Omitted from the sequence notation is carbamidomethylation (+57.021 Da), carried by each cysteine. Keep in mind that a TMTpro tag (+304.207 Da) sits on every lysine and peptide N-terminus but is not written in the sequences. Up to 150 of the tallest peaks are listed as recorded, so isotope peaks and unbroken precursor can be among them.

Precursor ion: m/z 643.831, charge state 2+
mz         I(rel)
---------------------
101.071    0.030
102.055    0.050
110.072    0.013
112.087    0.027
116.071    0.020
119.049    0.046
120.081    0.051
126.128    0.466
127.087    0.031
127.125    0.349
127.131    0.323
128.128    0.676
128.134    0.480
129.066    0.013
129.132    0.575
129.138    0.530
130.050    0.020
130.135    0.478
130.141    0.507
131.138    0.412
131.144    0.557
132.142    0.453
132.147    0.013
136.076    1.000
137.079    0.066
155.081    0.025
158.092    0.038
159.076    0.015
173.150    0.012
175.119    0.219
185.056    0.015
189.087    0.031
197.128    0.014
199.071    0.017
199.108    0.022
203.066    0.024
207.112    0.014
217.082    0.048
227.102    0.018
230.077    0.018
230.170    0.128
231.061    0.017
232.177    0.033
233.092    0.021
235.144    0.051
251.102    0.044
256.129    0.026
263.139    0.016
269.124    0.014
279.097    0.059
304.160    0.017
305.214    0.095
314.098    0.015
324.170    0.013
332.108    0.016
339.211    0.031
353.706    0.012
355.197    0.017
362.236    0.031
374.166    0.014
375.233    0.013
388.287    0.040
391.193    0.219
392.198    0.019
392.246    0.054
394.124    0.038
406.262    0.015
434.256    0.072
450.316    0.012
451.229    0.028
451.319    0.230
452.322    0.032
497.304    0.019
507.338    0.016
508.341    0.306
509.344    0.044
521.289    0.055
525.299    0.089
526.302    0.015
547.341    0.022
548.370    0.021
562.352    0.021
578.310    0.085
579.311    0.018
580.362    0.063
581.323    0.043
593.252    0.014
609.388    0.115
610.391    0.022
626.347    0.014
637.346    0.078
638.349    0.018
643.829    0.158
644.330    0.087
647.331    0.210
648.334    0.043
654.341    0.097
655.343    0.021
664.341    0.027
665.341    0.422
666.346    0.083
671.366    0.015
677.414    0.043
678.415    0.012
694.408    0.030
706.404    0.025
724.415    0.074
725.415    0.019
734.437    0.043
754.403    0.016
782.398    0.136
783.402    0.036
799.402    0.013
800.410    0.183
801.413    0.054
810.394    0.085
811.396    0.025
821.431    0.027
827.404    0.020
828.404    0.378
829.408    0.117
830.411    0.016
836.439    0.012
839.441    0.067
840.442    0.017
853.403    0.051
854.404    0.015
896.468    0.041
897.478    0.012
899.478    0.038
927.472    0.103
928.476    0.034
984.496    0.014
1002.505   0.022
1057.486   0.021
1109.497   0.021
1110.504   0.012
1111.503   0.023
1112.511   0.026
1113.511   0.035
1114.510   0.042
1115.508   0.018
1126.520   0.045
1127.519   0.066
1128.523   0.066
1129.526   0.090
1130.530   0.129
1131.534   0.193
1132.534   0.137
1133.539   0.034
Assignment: EFLSDSER [probable]
Elemental formula: C49[13C]7H88N12[15N]2O20; Theoretical neutral mass: 1285.6475 Da; Matched intensity: 50%; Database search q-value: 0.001; Neutral mass: 1285.647 Da; Order not fixed by the main ion series: S4-D5
Assignments: 175.119 is y1+ | 304.160 is y2+ | 391.193 is y3+ | 593.252 is y5+ | 853.403 is y7+ | 434.256 is b1+ | 581.323 is b2+ | 694.408 is b3+ | 896.468 is b5+ | 158.092 is y1-NH3+ | 374.166 is y3-NH3+ | 406.262 is a1+ | 643.829 is precursor++ | 102.055 is E immonium | 112.087 is R-NH3 immonium | 120.081 is F immonium | 305.214 is intact tag | 126.128 is reporter ion | 127.125 is reporter ion | 127.131 is reporter ion | 128.128 is reporter ion | 128.134 is reporter ion | 129.132 is reporter ion | 129.138 is reporter ion | 130.135 is reporter ion | 130.141 is reporter ion | 131.138 is reporter ion | 131.144 is reporter ion | 132.142 is reporter ion | 132.147 is reporter ion | 392.198 is y3+ isotope | 644.330 is precursor++ isotope | 854.404 is y7+ isotope | 897.478 is b5+ isotope
Probably co-isolated: SEGSYVYDDTGK [z=3] - 451.319 is y1+ | 508.341 is y2+ | 521.289 is b2+ | 578.310 is b3+ | 609.388 is y3+ | 665.341 is b4+ | 724.415 is y4+ | 828.404 is b5+ | 839.441 is y5+ | 927.472 is b6+ | 1002.505 is y6+

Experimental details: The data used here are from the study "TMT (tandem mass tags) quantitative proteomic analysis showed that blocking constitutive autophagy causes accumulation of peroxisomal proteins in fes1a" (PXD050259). organism=Arabidopsis thaliana. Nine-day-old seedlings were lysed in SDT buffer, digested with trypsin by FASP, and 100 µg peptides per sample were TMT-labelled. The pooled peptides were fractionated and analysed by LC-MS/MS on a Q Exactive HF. The sample: material: seedlings; medium: MS solid medium. Digest: trypsin. Instrument: Q Exactive HF (fragmentation by HCD).